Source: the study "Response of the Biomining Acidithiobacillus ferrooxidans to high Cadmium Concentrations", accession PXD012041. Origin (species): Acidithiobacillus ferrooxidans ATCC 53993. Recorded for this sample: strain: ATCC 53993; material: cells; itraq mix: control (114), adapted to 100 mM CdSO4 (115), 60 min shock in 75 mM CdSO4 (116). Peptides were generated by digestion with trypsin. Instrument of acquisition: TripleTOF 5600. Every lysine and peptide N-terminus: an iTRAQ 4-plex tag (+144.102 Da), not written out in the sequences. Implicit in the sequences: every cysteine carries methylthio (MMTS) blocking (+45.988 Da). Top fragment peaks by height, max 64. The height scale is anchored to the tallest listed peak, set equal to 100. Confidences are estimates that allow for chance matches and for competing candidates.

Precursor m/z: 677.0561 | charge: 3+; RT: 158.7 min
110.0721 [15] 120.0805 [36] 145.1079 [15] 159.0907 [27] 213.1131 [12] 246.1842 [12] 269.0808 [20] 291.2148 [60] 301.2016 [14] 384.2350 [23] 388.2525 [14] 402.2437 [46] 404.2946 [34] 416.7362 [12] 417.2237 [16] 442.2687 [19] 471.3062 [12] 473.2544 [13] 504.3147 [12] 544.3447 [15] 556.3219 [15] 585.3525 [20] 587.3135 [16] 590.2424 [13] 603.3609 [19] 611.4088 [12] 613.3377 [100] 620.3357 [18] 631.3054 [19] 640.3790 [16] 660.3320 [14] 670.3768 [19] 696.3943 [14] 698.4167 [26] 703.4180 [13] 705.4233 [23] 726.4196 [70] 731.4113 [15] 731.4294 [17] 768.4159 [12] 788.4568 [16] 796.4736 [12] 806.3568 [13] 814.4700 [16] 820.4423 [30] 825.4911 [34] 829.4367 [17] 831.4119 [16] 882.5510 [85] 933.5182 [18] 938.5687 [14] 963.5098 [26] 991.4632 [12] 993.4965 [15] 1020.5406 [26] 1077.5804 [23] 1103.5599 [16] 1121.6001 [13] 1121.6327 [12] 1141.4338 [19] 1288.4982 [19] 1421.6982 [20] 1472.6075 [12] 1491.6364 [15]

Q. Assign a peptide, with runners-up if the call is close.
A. GLSPNIVLSAIDSDVIK
Confidence: 0.99
Next best: none in contention

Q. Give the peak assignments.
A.
145.1079	cleaved tag
291.2148	y1
384.2350	b3-H2O
402.2437	b3
404.2946	y2
613.3377	b5
705.4233	y5
726.4196	b6
814.4700	y14++
820.4423	y6
825.4911	b7
933.5182	y7
938.5687	b8

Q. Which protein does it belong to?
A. CysB family HTH-type transcriptional regulator (cysB, A0A2W1KSE2), residues 215 to 231.